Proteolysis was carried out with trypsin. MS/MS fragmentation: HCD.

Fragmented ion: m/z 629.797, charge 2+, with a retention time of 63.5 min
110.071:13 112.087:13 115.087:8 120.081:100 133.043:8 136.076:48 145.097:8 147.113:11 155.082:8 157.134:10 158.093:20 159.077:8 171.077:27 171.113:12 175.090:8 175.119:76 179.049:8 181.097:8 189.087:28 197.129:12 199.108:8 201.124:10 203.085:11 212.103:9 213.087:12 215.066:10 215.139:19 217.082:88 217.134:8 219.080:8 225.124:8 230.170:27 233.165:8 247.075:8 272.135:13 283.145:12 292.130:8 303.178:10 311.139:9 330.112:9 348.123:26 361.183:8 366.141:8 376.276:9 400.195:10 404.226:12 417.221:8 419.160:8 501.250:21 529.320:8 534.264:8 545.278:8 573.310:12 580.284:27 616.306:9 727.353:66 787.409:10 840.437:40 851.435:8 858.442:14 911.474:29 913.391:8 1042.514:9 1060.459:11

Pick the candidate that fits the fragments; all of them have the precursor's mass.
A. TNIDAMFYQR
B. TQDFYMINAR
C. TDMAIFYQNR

The answer is C, TDMAIFYQNR. Matched b and y ions by option: 2 for A, 1 for B and 10 for C.

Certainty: very high
Marked peaks: 112.087 -> imm. R-NH3, 120.081 -> imm. F, 136.076 -> imm. Y, 158.093 -> y1-NH3, 175.090 -> internal MA-CO, 175.119 -> y1, 189.087 -> a2, 203.085 -> internal MA, 217.082 -> b2, 219.080 -> internal DM-CO, 247.075 -> internal DM, 272.135 -> y2-NH3, 283.145 -> internal FY-CO, 292.130 -> internal YQ, 311.139 -> internal FY, 330.112 -> b3-H2O, 348.123 -> b3, 400.195 -> y3-NH3, 417.221 -> y3, 419.160 -> b4, 580.284 -> y4, 727.353 -> y5, 840.437 -> y6, 911.474 -> y7, 1042.514 -> y8